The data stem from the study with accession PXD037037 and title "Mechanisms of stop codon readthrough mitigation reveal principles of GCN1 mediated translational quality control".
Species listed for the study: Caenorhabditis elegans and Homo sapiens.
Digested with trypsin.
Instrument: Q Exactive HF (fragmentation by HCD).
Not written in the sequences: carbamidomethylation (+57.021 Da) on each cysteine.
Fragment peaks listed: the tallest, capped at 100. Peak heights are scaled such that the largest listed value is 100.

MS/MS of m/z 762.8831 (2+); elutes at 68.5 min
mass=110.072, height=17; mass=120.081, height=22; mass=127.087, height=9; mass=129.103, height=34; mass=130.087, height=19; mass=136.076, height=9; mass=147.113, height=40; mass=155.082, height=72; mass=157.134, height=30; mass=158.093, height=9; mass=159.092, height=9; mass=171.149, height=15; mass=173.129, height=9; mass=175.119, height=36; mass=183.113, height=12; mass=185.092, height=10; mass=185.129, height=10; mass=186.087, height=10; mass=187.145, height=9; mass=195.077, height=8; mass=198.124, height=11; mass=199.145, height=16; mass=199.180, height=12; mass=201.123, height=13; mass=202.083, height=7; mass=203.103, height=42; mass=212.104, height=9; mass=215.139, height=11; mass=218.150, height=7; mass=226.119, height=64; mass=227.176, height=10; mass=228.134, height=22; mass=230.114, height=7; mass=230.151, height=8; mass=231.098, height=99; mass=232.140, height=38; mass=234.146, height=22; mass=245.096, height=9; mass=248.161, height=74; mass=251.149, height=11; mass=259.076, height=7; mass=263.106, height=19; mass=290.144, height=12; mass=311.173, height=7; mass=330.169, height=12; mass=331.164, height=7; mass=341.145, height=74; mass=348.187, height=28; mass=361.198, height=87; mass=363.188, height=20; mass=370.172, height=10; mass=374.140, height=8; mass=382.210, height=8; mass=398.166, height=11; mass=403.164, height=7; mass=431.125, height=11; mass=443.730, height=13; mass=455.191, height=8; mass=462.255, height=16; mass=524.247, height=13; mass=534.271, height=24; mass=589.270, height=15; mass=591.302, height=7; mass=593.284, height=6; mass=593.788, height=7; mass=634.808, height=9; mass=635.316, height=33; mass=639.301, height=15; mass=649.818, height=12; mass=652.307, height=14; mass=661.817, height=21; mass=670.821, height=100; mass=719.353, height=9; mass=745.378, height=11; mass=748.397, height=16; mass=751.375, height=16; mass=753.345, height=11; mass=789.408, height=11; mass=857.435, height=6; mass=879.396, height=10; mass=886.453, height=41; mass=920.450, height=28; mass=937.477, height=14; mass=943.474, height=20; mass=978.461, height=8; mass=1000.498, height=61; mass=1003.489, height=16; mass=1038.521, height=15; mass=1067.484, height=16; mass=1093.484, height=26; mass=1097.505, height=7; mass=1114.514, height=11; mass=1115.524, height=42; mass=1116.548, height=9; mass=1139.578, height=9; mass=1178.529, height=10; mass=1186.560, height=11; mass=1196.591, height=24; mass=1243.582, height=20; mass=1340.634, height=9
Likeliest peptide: AIPGAN(deam)GGPPTEVDTK
Estimated confidence: 0.99
Modifications: deamidation on N6
Elemental formula: C65H105N17O25
Theoretical neutral mass: 1523.7468 Da
Error: +3.2 ppm
Bond coverage: 13 of 15
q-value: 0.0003
Source protein: Calponin-homology (CH) domain-containing protein (fln-2, D0VWL6)
Measured neutral mass: 1523.752 Da
Residues the ladder does not order: A1-I2, P10-T11
Peak annotations: 147.113 y1, 248.161 y2, 363.188 y3, 462.255 y4, 591.302 y5, 789.408 y7, 886.453 y8, 443.730 y8(2+), 943.474 y9, 1000.498 y10, 1115.524 y11, 1186.560 y12, 593.788 y12(2+), 1243.582 y13, 1340.634 y14, 670.821 y14(2+), 185.129 b2, 129.103 y1-H2O, 130.087 y1-NH3, 230.151 y2-H2O, 1097.505 y11-H2O, 661.817 y14-H2O(2+), 157.134 a2, 212.104 GGP internal, 226.119 PGA internal, 330.169 TEV internal, 341.145 PGAN(deam) internal, 398.166 PGAN(deam)G internal, 455.191 PGAN(deam)GG internal, 639.301 PPTEVD internal